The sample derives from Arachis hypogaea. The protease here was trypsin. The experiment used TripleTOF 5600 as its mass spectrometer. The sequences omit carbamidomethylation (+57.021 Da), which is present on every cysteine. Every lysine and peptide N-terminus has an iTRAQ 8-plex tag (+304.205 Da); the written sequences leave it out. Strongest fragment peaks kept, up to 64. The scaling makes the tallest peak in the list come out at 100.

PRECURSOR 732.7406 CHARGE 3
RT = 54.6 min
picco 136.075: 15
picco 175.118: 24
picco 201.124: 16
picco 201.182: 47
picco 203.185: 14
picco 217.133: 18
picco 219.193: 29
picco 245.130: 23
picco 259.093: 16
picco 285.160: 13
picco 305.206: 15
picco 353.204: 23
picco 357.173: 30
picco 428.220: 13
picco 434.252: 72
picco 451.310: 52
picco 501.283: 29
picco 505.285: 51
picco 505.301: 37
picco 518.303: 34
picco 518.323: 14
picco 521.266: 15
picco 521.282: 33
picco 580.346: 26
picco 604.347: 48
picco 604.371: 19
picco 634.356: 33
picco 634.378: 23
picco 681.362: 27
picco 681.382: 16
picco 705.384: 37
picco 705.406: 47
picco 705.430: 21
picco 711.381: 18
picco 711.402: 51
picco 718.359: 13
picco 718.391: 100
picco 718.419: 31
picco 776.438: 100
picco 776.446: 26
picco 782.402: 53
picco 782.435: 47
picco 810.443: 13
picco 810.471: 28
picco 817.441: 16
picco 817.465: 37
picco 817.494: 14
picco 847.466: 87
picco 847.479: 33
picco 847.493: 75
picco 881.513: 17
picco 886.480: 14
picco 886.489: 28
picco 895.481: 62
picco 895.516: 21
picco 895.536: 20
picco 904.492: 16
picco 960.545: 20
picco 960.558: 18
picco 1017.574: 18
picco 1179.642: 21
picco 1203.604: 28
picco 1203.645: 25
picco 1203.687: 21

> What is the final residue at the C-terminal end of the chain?
R, that is, arginine.

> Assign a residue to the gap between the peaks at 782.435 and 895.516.
The interval measures 113.081 and matches leucine or isoleucine (L/I), residue mass 113.084.

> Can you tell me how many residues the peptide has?
17 residues.

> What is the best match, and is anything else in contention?
EAVNVSLGNLLTYPFVR 0.99

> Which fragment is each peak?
{"b4": 718.391, "b1": 434.252, "b2": 505.285, "y6": 782.435, "b5": 817.465, "y4": 518.303, "y4-NH3": 501.283, "b6-H2O": 886.489, "y5": 681.362, "y1": 175.118, "y10": 1179.642, "y7": 895.516, "b3": 604.371, "b7": 1017.574, "y12-H2O²⁺": 681.382, "b6": 904.492, "imm(Y)": 136.075}
Another precursor seems to contribute: TDLAAAIGADLAVMEK (3+, m/z 733.07): b2 521.282, b4 705.406, b5 776.438, b6 847.479, b7 960.558, b10 1203.645